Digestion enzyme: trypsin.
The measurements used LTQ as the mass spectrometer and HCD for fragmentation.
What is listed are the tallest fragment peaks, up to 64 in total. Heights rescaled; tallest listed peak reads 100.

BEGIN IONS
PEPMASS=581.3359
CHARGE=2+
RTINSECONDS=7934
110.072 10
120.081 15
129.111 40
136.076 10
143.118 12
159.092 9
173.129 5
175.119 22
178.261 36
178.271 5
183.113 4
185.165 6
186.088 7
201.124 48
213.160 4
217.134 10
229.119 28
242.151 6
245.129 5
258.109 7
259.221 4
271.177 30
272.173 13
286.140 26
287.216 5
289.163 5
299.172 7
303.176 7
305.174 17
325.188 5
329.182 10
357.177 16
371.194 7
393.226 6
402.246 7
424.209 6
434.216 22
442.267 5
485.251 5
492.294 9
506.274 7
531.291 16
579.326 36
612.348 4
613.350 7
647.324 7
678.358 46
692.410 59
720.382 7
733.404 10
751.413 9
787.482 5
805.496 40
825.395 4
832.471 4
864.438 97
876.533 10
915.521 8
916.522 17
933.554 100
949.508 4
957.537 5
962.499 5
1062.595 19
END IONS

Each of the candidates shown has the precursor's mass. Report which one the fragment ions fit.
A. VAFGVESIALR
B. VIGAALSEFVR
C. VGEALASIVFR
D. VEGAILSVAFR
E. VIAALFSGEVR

VEGAILSVAFR, option D. b and y ions with a match: 3 for A, 4 for B, 7 for C, 12 for D and 4 for E.

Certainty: 0.99
Fragment ions: 120.08 = imm(F), 175.12 = y1, 201.12 = a2, 229.12 = b2, 242.15 = internal GAI, 258.11 = internal EGA, 286.14 = b3, 329.18 = a4, 357.18 = b4, 371.19 = internal EGAI, 393.23 = y3, 492.29 = y4, 579.33 = y5, 692.41 = y6, 787.48 = y7-H2O, 805.50 = y7, 876.53 = y8, 916.52 = y9-NH3, 933.55 = y9, 1062.60 = y10